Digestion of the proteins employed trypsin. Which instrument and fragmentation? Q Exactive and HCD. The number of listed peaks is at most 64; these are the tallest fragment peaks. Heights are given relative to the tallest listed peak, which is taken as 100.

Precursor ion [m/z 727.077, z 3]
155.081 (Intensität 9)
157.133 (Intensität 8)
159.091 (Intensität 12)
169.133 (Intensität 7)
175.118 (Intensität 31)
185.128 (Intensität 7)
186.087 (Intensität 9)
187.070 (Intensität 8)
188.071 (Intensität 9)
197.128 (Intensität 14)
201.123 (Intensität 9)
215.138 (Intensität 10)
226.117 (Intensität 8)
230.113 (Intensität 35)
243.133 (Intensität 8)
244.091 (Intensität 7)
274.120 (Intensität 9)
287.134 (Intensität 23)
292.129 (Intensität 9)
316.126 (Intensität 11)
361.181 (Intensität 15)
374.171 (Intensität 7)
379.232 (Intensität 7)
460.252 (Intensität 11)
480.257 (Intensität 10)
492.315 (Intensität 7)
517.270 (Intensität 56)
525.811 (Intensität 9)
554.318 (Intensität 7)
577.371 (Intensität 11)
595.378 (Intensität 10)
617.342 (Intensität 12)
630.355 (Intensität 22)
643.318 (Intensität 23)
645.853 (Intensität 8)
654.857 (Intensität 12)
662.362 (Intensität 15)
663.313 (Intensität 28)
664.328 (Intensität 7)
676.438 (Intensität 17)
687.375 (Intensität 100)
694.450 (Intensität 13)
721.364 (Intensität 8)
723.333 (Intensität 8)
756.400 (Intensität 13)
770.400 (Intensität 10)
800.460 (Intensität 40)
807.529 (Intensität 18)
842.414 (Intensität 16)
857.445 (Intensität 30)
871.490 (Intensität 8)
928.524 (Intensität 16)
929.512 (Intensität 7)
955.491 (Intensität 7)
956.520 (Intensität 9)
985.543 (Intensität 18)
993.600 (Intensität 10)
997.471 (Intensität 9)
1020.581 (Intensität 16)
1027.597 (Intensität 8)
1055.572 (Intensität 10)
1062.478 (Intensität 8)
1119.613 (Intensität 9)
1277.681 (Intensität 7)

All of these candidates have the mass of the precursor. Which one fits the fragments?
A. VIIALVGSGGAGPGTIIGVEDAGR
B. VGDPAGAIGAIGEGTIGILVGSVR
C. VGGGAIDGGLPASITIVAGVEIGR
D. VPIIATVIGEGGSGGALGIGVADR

D.

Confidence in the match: 0.90
Peak identities: 157.13 [int IA-CO], 169.13 [a2], 175.12 [y1], 185.13 [int IA], 186.09 [int GGA], 187.07 [int GE], 197.13 [b2], 201.12 [int TV], 244.09 [int GEG], 361.18 [y3], 460.25 [y4], 517.27 [y5], 577.37 [b6-H2O], 595.38 [b6], 630.36 [y6], 676.44 [b7-H2O], 687.38 [y7], 694.45 [b7], 800.46 [y8], 807.53 [b8], 871.49 [y9], 928.52 [y10], 985.54 [y11], 993.60 [b10]